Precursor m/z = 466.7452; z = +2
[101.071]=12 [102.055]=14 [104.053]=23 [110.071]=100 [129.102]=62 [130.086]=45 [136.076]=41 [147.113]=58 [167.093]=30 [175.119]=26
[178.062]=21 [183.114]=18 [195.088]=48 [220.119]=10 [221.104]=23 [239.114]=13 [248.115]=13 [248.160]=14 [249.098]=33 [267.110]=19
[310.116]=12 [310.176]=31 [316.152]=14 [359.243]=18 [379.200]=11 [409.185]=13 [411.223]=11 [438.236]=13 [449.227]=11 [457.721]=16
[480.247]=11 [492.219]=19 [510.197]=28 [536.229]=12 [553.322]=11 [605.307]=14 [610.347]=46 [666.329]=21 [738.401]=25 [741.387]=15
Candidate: GHDVTIYK (secure)
Calculated monoisotopic mass: 931.4763 Da
Backbone bonds with an ion: 6 of 7
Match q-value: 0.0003
Protein: V-type immunoglobulin domain-containing suppressor of T-cell activation (Vsir, Q9D659)
Peak annotations:
- 110.071: Imm-H
- 129.102: y1-H2O
- 130.086: y1-NH3
- 136.076: Imm-Y
- 147.113: y1
- 167.093: a2
- 195.088: b2
- 310.116: b3
- 310.176: y2
- 316.152: int DVT
- 409.185: b4
- 438.236: y7^2
- 492.219: b5-H2O
- 605.307: b6-H2O
- 738.401: y6
Further peaks fit a co-eluting peptide: HEAGDM(+15.99)MGGHAIR [z=3] - y1 175.119, b2 267.110, y3 359.243, b5 510.197, y5 553.322, y6 610.347, y7 741.387

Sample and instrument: The sample was taken from Mus musculus. enzyme=trypsin. Tandem mass spectra were obtained on Orbitrap Exploris 480 by means of HCD fragmentation.